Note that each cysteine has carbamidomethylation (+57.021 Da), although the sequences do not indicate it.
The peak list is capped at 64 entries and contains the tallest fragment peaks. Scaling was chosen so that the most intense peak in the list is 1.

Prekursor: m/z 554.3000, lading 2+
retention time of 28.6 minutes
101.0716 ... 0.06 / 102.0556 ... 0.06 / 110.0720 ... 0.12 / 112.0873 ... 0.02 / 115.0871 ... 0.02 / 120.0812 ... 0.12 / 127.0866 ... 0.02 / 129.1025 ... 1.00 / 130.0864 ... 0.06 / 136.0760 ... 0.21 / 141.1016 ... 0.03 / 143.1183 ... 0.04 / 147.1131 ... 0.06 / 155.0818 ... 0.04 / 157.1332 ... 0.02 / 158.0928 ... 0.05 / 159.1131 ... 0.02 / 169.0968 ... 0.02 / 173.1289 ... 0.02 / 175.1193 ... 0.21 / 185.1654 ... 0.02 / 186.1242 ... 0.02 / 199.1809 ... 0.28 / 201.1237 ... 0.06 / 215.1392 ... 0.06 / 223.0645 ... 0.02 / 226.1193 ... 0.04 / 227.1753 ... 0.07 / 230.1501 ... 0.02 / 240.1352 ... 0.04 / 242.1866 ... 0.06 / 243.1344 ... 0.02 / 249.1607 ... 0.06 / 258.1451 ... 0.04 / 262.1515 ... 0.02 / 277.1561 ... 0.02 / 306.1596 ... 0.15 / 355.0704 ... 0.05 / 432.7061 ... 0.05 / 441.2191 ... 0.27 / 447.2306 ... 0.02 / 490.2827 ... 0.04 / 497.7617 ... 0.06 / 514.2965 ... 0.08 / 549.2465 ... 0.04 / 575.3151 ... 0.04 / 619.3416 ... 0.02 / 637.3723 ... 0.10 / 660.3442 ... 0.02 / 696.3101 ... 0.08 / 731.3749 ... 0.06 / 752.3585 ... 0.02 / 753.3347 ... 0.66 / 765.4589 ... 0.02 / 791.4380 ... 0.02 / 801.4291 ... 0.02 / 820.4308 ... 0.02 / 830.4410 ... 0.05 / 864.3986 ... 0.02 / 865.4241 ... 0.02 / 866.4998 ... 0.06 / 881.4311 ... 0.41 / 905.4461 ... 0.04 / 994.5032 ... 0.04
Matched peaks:
- 102.0556: imm(E)
- 112.0873: imm(R-NH3)
- 120.0812: imm(F)
- 158.0928: y1-NH3
- 175.1193: y1
- 186.1242: internal KG
- 199.1809: a2
- 227.1753: b2
- 242.1866: internal LK
- 306.1596: y2
- 432.7061: y7-NH3++
- 441.2191: y7++
- 497.7617: y8++
- 549.2465: y4
- 696.3101: y5
- 753.3347: y6
- 864.3986: y7-NH3
- 881.4311: y7
Best hit: ILKGFNEMR
P(correct): 0.99
Modified residues: none; Chemical formula: C49H82N14O13S; Calculated monoisotopic mass: 1106.5906 Da; Bond coverage: 7 of 8

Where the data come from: Biological source: Homo sapiens. Conditions of this sample: material: peripheral blood mononuclear cells; treatment: inflammatory stimulation plus dexamethasone; extract: nuclear proteins; method: Q Exactive LC-MS/MS. Proteolytic enzyme: trypsin. These are HCD spectra.